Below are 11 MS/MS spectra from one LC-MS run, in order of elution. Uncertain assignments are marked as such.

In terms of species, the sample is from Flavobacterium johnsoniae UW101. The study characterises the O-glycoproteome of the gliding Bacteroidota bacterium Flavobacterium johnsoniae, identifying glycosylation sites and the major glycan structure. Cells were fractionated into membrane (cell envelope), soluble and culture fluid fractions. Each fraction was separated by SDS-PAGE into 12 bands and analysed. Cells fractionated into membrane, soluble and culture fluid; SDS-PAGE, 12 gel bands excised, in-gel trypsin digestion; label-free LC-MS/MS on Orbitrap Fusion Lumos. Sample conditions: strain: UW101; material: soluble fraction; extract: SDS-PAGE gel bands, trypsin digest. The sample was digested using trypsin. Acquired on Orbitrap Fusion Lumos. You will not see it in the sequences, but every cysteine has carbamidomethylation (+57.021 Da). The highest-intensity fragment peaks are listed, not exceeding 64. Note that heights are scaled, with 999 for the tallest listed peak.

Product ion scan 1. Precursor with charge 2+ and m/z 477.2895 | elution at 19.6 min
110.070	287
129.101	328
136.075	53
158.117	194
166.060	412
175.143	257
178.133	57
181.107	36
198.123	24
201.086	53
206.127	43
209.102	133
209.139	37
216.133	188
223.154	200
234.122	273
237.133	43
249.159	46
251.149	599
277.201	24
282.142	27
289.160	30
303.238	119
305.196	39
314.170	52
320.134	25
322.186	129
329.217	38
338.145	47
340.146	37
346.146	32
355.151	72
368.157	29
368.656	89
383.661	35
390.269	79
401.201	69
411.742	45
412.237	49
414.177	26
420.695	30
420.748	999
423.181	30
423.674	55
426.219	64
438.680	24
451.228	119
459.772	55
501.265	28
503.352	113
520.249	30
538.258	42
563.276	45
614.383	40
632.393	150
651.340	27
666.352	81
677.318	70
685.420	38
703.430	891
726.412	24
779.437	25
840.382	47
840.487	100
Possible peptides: unidentified

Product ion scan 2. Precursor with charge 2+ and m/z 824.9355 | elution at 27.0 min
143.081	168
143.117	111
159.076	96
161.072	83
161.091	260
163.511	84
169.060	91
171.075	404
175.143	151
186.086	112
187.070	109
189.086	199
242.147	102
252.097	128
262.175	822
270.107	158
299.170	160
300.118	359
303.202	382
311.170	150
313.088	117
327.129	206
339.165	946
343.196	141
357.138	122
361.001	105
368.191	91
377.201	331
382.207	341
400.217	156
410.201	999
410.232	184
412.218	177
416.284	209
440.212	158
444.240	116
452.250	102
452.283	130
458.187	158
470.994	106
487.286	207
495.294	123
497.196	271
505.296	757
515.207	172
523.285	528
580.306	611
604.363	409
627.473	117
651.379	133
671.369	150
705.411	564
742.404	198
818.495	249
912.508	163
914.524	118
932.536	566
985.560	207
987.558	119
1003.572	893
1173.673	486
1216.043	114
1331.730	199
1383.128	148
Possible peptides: no reliable match

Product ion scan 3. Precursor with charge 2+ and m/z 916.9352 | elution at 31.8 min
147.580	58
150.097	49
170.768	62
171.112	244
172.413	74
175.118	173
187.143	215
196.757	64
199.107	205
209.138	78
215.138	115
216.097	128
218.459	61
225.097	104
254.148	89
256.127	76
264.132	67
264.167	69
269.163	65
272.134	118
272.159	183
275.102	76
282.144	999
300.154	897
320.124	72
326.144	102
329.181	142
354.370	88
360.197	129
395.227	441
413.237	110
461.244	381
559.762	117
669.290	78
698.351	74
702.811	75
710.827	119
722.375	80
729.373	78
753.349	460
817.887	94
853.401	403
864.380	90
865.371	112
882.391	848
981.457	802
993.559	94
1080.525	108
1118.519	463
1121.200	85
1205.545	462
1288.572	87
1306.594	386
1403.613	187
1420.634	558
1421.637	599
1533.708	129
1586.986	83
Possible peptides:
#1 (fo)-GITINTSHVEYETANR 0.85
PTMs: formylation on the N-terminus
Backbone bonds with an ion: 12 of 15
Residues whose order the peaks leave open: G1-I2, Y11-E12, A14-N15
Explained peaks:
| m/z | ion |
|---|---|
| 171.11 | a2 |
| 175.12 | y1 |
| 187.14 | int. IT-CO |
| 199.11 | b2 |
| 215.14 | int. IT |
| 216.10 | int. NT |
| 225.10 | int. SH |
| 272.13 | y2-NH3 |
| 272.16 | a3 |
| 282.14 | b3-H2O |
| 300.15 | b3 |
| 326.14 | int. TSH |
| 329.18 | int. TIN |
| 360.20 | y3 |
| 395.23 | b4-H2O |
| 413.24 | b4 |
| 461.24 | y4 |
| 559.76 | y9 2+ |
| 710.83 | y12 2+ |
| 753.35 | y6 |
| 817.89 | y14 2+ |
| 864.38 | y7-H2O |
| 865.37 | y7-NH3 |
| 882.39 | y7 |
| 981.46 | y8 |
| 1080.53 | b10 |
| 1118.52 | y9 |
| 1205.55 | y10 |
| 1306.59 | y11 |
| 1403.61 | y12-NH3 |
| 1420.63 | y12 |
| 1421.64 | y12 13C |
| 1533.71 | y13 |

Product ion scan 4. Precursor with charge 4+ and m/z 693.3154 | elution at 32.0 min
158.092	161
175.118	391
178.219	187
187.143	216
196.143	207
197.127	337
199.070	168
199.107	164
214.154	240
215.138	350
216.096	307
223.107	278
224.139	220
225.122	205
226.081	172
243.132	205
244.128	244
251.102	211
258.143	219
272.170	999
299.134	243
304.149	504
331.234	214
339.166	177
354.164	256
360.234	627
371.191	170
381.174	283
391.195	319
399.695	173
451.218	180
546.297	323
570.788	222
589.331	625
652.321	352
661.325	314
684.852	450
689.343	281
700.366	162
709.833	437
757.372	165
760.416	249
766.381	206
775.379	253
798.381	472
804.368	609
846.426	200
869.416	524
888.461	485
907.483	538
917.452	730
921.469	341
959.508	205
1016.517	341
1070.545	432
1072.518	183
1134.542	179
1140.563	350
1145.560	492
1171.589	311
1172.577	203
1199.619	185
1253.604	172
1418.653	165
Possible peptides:
#1 IEGAGM(ox)AFESETIDYGTIAHN(deam)ADGKR 0.90
PTMs: oxidation on M6 and deamidation on N21
Backbone bonds with an ion: 12 of 25
Residues whose order the peaks leave open: I1-E2, G3-A4, G5-T12, G16-I18, A22-D23, G24-K25
Explained peaks:
| m/z | ion |
|---|---|
| 158.09 | y1-NH3 |
| 175.12 | y1 |
| 215.14 | a2 |
| 225.12 | b2-H2O |
| 243.13 | b2 |
| 360.23 | y3 |
| 371.19 | b4 |
| 399.70 | y7 2+ |
| 546.30 | y5 |
| 570.79 | y11 2+ |
| 652.32 | y12 2+ |
| 661.33 | y6 |
| 709.83 | y13 2+ |
| 757.37 | y14-H2O 2+ |
| 766.38 | y14 2+ |
| 798.38 | y7 |
| 869.42 | y8 |
| 1140.56 | y11 |
| 1418.65 | y13 |

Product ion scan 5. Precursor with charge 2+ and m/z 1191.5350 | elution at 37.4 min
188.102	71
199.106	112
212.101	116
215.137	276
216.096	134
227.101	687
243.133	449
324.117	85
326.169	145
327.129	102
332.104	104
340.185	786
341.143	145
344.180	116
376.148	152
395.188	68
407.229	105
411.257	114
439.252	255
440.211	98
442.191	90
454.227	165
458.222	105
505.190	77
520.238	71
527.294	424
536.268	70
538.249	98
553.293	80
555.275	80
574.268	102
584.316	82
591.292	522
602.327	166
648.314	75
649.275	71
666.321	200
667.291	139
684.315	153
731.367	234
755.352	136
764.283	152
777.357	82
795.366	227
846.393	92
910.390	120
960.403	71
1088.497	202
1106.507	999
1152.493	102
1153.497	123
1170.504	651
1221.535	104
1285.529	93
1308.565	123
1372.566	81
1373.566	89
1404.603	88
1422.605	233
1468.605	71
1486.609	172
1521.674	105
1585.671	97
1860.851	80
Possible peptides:
#1 LETNPELVNSDPYDEGW(ox)M(ox)IK 0.75
Explained peaks:
| m/z | ion |
|---|---|
| 215.14 | a2 |
| 243.13 | b2 |
| 326.17 | b3-H2O |
| 340.19 | int. PEL |
| 341.14 | int. NPE |
| 344.18 | b3 |
| 376.15 | int. DPY |
| 407.23 | y3 |
| 439.25 | int. PELV |
| 440.21 | b4-H2O |
| 442.19 | int. ETNP |
| 454.23 | int. NPEL |
| 458.22 | b4 |
| 505.19 | int. PYDE |
| 538.25 | b5-NH3 |
| 553.29 | int. PELVN |
| 555.28 | b5 |
| 591.29 | y4-H2O |
| 602.33 | y5-CH4SO |
| 666.32 | y5 |
| 667.29 | b6-NH3 |
| 684.32 | b6 |
| 731.37 | y6-CH4SO |
| 764.28 | int. PYDEGW(ox) |
| 777.36 | y6-H2O |
| 795.37 | y6 |
| 846.39 | y7-CH4SO |
| 910.39 | y7 |
| 1106.51 | y9-CH4SO |
| 1152.49 | y9-H2O |
| 1153.50 | y9-H2O 13C |
| 1170.50 | y9 |
| 1221.54 | y10-CH4SO |
| 1285.53 | y10 |
| 1308.57 | y11-CH4SO |
| 1372.57 | y11 |
| 1373.57 | y11 13C |
| 1422.61 | y12-CH4SO |
| 1468.61 | y12-H2O |
| 1486.61 | y12 |
| 1521.67 | y13-CH4SO |
| 1585.67 | y13 |
| 1860.85 | y16-CH4SO |

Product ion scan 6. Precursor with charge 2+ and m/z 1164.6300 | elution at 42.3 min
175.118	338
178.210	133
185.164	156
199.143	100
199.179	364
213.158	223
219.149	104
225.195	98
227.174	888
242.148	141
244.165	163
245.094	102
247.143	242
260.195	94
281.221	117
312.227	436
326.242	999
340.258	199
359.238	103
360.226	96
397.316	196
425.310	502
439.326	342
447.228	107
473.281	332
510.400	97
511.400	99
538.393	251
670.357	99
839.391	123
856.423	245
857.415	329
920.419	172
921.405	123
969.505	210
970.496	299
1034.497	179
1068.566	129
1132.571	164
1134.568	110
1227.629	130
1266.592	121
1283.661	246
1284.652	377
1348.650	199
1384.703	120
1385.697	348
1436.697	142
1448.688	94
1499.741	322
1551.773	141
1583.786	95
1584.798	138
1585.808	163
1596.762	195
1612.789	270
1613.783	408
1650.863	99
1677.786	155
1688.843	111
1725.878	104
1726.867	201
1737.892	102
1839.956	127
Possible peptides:
#1 ILVVLLNNTGGTVLGEM(ox)N(deam)NAIR 0.80
#2 ILVVLLNN(deam)TGGTVLGEM(ox)NNAIR 0.05
#3 ILVVLLN(deam)NTGGTVLGEM(ox)NNAIR 0.05
Same sequence; the site is what is uncertain.
Explained peaks (top candidate):
| m/z | ion |
|---|---|
| 175.12 | y1 |
| 199.18 | a2 |
| 227.17 | b2 |
| 312.23 | int. LVV |
| 326.24 | b3 |
| 359.24 | y3 |
| 397.32 | a4 |
| 425.31 | b4 |
| 473.28 | y4 |
| 510.40 | a5 |
| 538.39 | b5 |
| 839.39 | y16 2+ |
| 921.41 | y8 |
| 970.50 | y9-CH4SO |
| 1034.50 | y9 |
| 1227.63 | y12-CH4SO |
| 1284.65 | y13-CH4SO |
| 1348.65 | y13 |
| 1385.70 | y14-CH4SO |
| 1499.74 | y15-CH4SO |
| 1613.78 | y16-CH4SO |
| 1677.79 | y16 |
| 1726.87 | y17-CH4SO |
| 1839.96 | y18-CH4SO |

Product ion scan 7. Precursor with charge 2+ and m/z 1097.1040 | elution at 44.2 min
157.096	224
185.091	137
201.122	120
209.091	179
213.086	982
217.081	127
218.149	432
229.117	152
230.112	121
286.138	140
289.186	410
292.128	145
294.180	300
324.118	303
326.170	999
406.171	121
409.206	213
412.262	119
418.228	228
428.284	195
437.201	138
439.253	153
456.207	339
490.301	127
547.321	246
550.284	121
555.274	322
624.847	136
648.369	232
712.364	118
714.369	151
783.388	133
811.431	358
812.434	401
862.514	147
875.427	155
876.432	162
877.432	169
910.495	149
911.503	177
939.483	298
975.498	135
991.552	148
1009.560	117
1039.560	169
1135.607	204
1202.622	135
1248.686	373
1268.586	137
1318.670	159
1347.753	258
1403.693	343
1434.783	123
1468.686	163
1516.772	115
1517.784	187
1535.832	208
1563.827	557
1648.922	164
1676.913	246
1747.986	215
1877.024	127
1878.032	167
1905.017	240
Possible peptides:
#1 (ac)-EGLNVEVRPVIVSELVEAAK 0.85
PTMs: acetylation on the N-terminus
Backbone bonds with an ion: 13 of 19
Residues whose order the peaks leave open: E1-N4, E6-V7, P9-V10, A19-K20
Explained peaks:
| m/z | ion |
|---|---|
| 201.12 | y2-NH3 |
| 218.15 | y2 |
| 289.19 | y3 |
| 418.23 | y4 |
| 456.21 | b4 |
| 555.27 | b5 |
| 624.85 | b11 2+ |
| 783.39 | b7 |
| 939.48 | b8 |
| 1135.61 | b10 |
| 1248.69 | b11 |
| 1347.75 | b12 |
| 1434.78 | b13 |
| 1535.83 | a14 |
| 1563.83 | b14 |
| 1648.92 | a15 |
| 1676.91 | b15 |
| 1877.02 | a17 |
| 1878.03 | a17 13C |
| 1905.02 | b17 |

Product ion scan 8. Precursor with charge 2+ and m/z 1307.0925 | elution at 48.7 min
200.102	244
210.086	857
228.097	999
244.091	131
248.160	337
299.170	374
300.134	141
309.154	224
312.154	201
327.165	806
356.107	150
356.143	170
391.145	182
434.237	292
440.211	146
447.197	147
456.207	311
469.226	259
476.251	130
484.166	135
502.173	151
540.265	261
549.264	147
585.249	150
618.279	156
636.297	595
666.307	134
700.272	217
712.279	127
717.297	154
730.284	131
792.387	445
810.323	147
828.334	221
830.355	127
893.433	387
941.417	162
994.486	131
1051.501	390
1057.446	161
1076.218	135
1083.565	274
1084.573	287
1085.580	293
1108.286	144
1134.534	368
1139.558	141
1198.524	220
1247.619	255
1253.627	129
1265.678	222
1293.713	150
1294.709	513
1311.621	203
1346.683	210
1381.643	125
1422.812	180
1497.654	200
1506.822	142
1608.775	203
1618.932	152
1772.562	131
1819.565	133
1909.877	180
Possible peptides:
#1 (ac)-NAVEEDQIDFVIM(ox)GTTGVSDWTK 0.90
PTMs: acetylation on the N-terminus and oxidation on M13
Backbone bonds with an ion: 16 of 22
Residues whose order the peaks leave open: N1-A2, D9-V11, I12-M13, G17-V18, T22-K23
Explained peaks:
| m/z | ion |
|---|---|
| 200.10 | a2 |
| 210.09 | b2-H2O |
| 228.10 | b2 |
| 244.09 | int. DQ |
| 248.16 | y2 |
| 299.17 | a3 |
| 309.15 | b3-H2O |
| 327.17 | b3 |
| 434.24 | y3 |
| 456.21 | b4 |
| 502.17 | int. EEDQ |
| 549.26 | y4 |
| 585.25 | b5 |
| 636.30 | y5 |
| 700.27 | b6 |
| 792.39 | y7 |
| 810.32 | b7-H2O |
| 828.33 | b7 |
| 893.43 | y8 |
| 941.42 | b8 |
| 994.49 | y9 |
| 1051.50 | y10 |
| 1134.53 | y11-CH4SO |
| 1247.62 | y12-CH4SO |
| 1311.62 | y12 |
| 1346.68 | y13-CH4SO |
| 1608.78 | y15-CH4SO |

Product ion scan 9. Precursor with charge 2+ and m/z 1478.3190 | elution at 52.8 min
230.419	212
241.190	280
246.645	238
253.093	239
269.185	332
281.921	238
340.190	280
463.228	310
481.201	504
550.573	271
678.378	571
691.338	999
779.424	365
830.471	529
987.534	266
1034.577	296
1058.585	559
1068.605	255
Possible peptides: unassigned

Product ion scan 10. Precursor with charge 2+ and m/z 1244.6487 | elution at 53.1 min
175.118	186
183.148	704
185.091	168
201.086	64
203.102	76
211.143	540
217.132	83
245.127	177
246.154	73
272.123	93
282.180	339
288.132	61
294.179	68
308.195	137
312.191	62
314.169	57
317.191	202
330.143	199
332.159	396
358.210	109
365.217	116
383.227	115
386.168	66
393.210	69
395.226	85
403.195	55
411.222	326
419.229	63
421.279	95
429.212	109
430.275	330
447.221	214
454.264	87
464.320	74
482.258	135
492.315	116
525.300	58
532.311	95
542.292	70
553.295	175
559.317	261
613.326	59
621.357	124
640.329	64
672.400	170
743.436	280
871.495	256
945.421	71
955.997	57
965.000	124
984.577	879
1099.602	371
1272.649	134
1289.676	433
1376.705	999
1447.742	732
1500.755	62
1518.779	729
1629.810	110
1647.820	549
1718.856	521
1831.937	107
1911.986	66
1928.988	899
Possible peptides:
#1 TTFPLPLAEAASW(kyn)DLQAIELAAR 0.90
PTMs: oxidation to kynurenine on W13
Backbone bonds with an ion: 20 of 22
Residues whose order the peaks leave open: F3-P4
Explained peaks:
| m/z | ion |
|---|---|
| 175.12 | y1 |
| 183.15 | int. PL-CO |
| 185.09 | b2-H2O |
| 201.09 | int. AE |
| 203.10 | b2 |
| 211.14 | int. PL |
| 217.13 | int. FP-CO |
| 245.13 | int. FP |
| 246.15 | y2 |
| 272.12 | int. AEA |
| 282.18 | int. PLA |
| 308.20 | int. PLP |
| 314.17 | int. LAE |
| 317.19 | y3 |
| 332.16 | b3-H2O |
| 358.21 | int. FPL |
| 411.22 | int. PLAE |
| 421.28 | int. PLPL |
| 429.21 | b4-H2O |
| 430.28 | y4 |
| 447.22 | b4 |
| 482.26 | int. PLAEA |
| 492.32 | int. PLPLA |
| 542.29 | b5-H2O |
| 553.30 | int. PLAEAA |
| 559.32 | y5 |
| 621.36 | int. PLPLAE |
| 672.40 | y6 |
| 743.44 | y7 |
| 871.50 | y8 |
| 956.00 | y18-H2O 2+ |
| 965.00 | y18 2+ |
| 984.58 | y9 |
| 1099.60 | y10 |
| 1272.65 | y11-NH3 |
| 1289.68 | y11 |
| 1376.71 | y12 |
| 1447.74 | y13 |
| 1518.78 | y14 |
| 1629.81 | y15-H2O |
| 1647.82 | y15 |
| 1718.86 | y16 |
| 1831.94 | y17 |
| 1911.99 | b18-H2O |
| 1928.99 | y18 |

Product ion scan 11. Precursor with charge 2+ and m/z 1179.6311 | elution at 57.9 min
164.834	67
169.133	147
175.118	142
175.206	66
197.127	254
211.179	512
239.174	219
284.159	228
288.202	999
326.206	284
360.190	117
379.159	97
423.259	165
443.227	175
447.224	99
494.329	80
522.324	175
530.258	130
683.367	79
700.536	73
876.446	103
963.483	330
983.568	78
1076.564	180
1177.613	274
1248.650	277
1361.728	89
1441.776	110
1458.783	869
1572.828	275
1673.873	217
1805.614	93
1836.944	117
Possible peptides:
#1 (+26)-IVSPVYTNPIATISSSWLDIR 0.85
PTMs: an acetaldehyde adduct on the N-terminus
Backbone bonds with an ion: 15 of 20
Residues whose order the peaks leave open: I1-V2, S15-D19
Explained peaks:
| m/z | ion |
|---|---|
| 169.13 | int. PV-CO |
| 175.12 | y1 |
| 197.13 | int. PV |
| 211.18 | a2 |
| 239.17 | b2 |
| 284.16 | int. VSP |
| 288.20 | y2 |
| 326.21 | b3 |
| 360.19 | int. PVY |
| 379.16 | int. YTN |
| 423.26 | b4 |
| 447.22 | int. SPVY |
| 494.33 | a5 |
| 522.32 | b5 |
| 876.45 | y7 |
| 963.48 | y8 |
| 1076.56 | y9 |
| 1177.61 | y10 |
| 1248.65 | y11 |
| 1361.73 | y12 |
| 1458.78 | y13 |
| 1572.83 | y14 |
| 1673.87 | y15 |
| 1836.94 | y16 |